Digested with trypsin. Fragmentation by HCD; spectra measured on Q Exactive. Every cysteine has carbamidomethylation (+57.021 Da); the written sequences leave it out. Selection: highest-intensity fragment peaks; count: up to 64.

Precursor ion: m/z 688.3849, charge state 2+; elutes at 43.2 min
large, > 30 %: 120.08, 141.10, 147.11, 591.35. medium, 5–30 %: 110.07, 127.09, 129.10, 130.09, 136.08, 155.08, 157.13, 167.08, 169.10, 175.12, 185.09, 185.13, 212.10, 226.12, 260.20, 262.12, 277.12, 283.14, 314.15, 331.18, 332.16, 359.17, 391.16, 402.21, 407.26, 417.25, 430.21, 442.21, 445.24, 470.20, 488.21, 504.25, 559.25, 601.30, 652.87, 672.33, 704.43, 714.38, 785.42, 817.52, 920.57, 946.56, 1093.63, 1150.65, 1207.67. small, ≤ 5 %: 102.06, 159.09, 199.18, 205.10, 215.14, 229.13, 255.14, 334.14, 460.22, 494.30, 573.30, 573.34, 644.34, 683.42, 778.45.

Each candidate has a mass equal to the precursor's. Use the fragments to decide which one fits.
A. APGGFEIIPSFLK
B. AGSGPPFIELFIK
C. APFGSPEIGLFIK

Selected: A, APGGFEIIPSFLK.

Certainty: 0.99
Assigned peaks:
y5 591.35
imm. F 120.08
a2 141.10
y1 147.11
PGG internal 212.10
y11 1207.67
b2 169.10
y12(2+) 652.87
y1-H2O 129.10
y6 704.43
PGGFE internal 488.21
PG internal 155.08
y1-NH3 130.09
PGGFEI internal 601.30
y8 946.56
y7 817.52
PSF internal 332.16
PGGF internal 359.17
y2 260.20
a5 402.21
IPSF internal 445.24
b4 283.14
b3 226.12
b7 672.33
b8 785.42
y10 1150.65
PSF-H2O internal 314.15
y3 407.26
GGFE internal 391.16
b6 559.25
y9 1093.63
FE internal 277.12
PS internal 185.09
PG-CO internal 127.09
b5 430.21
PS-H2O internal 167.08
GGF internal 262.12
GF internal 205.10
y4 494.30
a4 255.14
imm. E 102.06
a7 644.34
GFE internal 334.14
y5-H2O 573.34